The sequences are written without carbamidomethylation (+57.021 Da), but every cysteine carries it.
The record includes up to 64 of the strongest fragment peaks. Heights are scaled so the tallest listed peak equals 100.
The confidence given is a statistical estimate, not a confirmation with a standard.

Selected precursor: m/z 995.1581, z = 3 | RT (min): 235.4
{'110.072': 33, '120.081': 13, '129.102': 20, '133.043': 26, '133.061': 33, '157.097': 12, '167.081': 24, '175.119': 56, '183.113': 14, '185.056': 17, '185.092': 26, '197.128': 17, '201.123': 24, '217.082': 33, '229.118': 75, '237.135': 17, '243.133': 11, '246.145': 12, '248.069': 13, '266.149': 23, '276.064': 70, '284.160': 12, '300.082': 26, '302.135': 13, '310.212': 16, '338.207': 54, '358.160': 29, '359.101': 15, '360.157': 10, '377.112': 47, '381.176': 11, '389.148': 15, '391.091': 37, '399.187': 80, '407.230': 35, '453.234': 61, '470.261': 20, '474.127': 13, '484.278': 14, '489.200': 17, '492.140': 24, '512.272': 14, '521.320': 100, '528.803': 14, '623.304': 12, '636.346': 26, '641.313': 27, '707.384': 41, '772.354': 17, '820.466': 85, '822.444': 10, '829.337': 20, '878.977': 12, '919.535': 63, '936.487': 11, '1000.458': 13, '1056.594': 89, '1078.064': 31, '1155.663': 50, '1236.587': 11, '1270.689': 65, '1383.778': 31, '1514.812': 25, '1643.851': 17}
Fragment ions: y1 +R at 175.119, y4 +AFK at 521.320, y5 +D at 636.346, y6 +A at 707.384, y7 +L at 820.466, y8 +V at 919.535, y9 +H at 1056.594, y9++ at 528.803, y10 +V at 1155.663, y11 +D at 1270.689, y12 +I at 1383.778, y13 +M at 1514.812, y14 +E at 1643.851, y15++ +L at 878.977, y16++ +D at 936.487, y19++ +PSV at 1078.064, b3 +(pyro)-QLL at 338.207, b4 +D at 453.234, b7 +CDT at 829.337, a2 at 197.128, a3 at 310.212, int. PS-CO at 157.097, int. PS-H2O at 167.081, int. PS at 185.092, int. LD-CO at 201.123, int. DT at 217.082, int. LD at 229.118, int. VH at 237.135, int. LE at 243.133, int. DC-CO at 248.069, int. PSV-H2O at 266.149, int. DC at 276.064, int. PSV at 284.160, int. SVD at 302.135, int. DLE at 358.160, int. CDT-H2O at 359.101, int. MID at 360.157, int. CDT at 377.112, int. LDC at 389.148, int. DCD at 391.091, int. PSVD at 399.187, int. DLEM at 489.200, int. DCDT at 492.140, int. PSVDL at 512.272, int. PSVDLE at 641.313, imm. H at 110.072, imm. F at 120.081, imm. C(cam) at 133.043
Possible peptides: {"(pyro)-QLLDCDTPSVDLEMIDVHVLADAFKR": "99%"}
PTMs: cyclisation to pyroglutamate on the N-terminus
Chemical formula: C130H207N33O43S2
Theoretical neutral mass: 2982.4467 Da
Mass error: +1.9 ppm
Bonds covered: 17 of 25
From protein: Phosphatidylinositol 3-kinase regulatory subunit alpha (PIK3R1, P27986)
Residues: 163-188
Taxon: Homo sapiens
Neutral mass: 2982.452 Da

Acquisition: Derived from Homo sapiens. Recorded for this sample: material: peripheral blood mononuclear cells; treatment: untreated control; extract: cytoplasmic proteins; method: LC-MS/MS, Q Exactive. The digest was prepared with trypsin. The method of fragmentation was HCD.